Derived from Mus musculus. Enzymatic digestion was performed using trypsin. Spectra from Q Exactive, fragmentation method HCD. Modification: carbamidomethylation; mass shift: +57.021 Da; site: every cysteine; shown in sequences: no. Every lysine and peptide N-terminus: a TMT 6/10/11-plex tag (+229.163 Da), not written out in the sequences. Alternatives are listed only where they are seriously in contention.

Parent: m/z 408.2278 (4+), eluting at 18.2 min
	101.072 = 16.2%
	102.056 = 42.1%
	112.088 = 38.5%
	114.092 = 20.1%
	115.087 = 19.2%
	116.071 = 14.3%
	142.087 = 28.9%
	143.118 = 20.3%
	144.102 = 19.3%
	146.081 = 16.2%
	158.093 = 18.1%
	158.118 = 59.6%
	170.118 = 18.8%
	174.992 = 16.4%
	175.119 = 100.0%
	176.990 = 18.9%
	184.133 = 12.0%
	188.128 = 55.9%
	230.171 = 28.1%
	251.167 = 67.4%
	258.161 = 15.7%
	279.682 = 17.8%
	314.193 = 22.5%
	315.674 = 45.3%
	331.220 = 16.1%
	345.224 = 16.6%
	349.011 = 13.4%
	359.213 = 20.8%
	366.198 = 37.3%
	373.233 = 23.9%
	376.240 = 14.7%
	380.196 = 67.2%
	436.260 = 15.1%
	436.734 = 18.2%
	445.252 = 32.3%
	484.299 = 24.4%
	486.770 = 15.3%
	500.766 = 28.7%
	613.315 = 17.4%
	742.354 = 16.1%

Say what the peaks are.
175.119: y(1); 331.220: y(2); 251.167: y(4)^2+; 436.260: y(7)^2+; 359.213: b(1); 258.161: b(2)^2+; 315.674: b(3)^2+; 380.196: b(4)^2+; 436.734: b(5)^2+; 500.766: b(6)^2+; 158.093: y(1)-NH3; 314.193: y(2)-NH3; 484.299: y(4)-NH3; 613.315: b(3)-NH3; 742.354: b(4)-NH3; 101.072: Imm-Q; 102.056: Imm-E; 112.088: Imm-R-NH3; 230.171: whole tag

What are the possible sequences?
ERDELQEGLRR (99%)